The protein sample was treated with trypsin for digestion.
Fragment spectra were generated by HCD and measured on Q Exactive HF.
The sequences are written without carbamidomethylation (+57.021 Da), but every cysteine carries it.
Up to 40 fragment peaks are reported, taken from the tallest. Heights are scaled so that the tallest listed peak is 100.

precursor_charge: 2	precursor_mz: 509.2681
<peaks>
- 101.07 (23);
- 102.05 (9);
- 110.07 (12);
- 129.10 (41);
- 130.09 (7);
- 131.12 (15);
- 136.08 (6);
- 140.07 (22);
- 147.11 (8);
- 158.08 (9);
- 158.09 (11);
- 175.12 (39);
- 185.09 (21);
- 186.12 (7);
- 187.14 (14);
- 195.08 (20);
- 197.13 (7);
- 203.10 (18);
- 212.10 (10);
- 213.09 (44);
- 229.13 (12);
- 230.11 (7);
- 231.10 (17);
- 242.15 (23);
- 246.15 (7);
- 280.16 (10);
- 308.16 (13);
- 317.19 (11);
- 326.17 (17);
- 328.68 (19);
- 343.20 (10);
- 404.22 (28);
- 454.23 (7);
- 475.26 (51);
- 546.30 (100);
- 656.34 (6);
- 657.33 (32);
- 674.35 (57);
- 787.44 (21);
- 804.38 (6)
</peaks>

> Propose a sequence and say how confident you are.
ETLQAASAAR, probability 99%

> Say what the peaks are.
101.07 is imm Q, 102.05 is a(1), 158.09 is y(1)-NH3, 175.12 is y(1), 203.10 is a(2), 212.10 is int(AAS-H2O), 213.09 is b(2)-H2O, 229.13 is y(2)-NH3, 230.11 is int(AAS), 231.10 is b(2), 242.15 is int(LQ), 246.15 is y(2), 317.19 is y(3), 326.17 is b(3)-H2O, 328.68 is y(7)-H2O 2+, 343.20 is int(TLQ), 404.22 is y(4), 454.23 is b(4)-H2O, 475.26 is y(5), 546.30 is y(6), 656.34 is y(7)-H2O, 657.33 is y(7)-NH3, 674.35 is y(7), 787.44 is y(8)

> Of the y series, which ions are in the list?
y1, y2, y3, y4, y5, y6, y7 and y8.

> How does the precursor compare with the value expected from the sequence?
The m/z calculates to 509.2698, so the error is -3.4 ppm.